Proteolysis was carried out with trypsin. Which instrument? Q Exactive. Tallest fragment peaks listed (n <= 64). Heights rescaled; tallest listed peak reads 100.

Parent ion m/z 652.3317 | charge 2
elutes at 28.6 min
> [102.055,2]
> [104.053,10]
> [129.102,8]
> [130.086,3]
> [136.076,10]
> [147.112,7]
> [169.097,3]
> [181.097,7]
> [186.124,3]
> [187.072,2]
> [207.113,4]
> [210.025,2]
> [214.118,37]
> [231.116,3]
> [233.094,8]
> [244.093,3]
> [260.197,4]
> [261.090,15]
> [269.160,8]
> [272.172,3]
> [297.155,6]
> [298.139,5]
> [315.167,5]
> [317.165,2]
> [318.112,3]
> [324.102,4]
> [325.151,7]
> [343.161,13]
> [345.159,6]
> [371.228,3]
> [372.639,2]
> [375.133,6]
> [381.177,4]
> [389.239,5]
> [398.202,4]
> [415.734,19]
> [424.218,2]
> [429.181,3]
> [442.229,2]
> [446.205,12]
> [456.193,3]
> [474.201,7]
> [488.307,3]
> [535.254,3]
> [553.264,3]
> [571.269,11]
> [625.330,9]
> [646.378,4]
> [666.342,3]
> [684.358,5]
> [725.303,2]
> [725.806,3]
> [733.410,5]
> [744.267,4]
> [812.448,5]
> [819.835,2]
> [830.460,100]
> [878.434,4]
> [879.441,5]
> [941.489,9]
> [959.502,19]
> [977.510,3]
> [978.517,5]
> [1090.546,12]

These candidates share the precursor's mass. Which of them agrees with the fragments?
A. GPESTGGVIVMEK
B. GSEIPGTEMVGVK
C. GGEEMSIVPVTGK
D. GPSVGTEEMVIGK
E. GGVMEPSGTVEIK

Choice E (GGVMEPSGTVEIK).

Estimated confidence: near certain
What each peak is: {"imm. E": 102.055, "imm. M": 104.053, "y1-H2O+": 129.102, "y1-NH3+": 130.086, "y1+": 147.112, "a3+": 186.124, "b3+": 214.118, "int(VM)": 231.116, "int(ME-CO)": 233.094, "y2+": 260.197, "int(ME)": 261.090, "a4+": 317.165, "int(PSGT)": 343.161, "b4+": 345.159, "y3-H2O+": 371.228, "y3+": 389.239, "y8++": 415.734, "int(PSGTV)": 442.229, "a5+": 446.205, "b5-H2O+": 456.193, "b5+": 474.201, "y4+": 488.307, "int(PSGTVE)": 571.269, "y6+": 646.378, "y7+": 733.410, "y8-H2O+": 812.448, "y8+": 830.460, "y9-H2O+": 941.489, "y9+": 959.502, "y10+": 1090.546}